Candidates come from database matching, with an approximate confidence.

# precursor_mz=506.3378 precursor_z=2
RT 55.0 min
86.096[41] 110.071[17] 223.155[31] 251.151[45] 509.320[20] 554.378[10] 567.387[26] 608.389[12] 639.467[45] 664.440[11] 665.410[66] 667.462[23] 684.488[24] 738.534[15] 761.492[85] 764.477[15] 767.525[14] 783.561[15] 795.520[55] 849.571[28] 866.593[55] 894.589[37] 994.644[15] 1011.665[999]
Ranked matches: {"RLKVGLQVV": 0.90}
Precursor error: +1.0 ppm
Matched intensity: 75%
Backbone bonds with an ion: 4 of 8
Neutral mass: 1010.661 Da
Order not fixed by the main ion series: R1-G5
Ions assigned: 554.378 [b5], 667.462 [b6], 795.520 [b7], 894.589 [b8], 639.467 [a6], 767.525 [a7], 866.593 [a8], 1011.665 [precursor], 86.096 [imm L/I]

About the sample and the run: The sample analysed here came from Homo sapiens. Conditions of this sample: run type: fraction series; strain: SK-N-MC expressing HLA-A*02:01; material: cells; health: Ewing sarcoma; treatment: untreated; extract: HLA class I peptides (bb7.2 immunoprecipitation); fraction: 2. Note that the peptides were measured with no protease digestion. Measured on Orbitrap Fusion.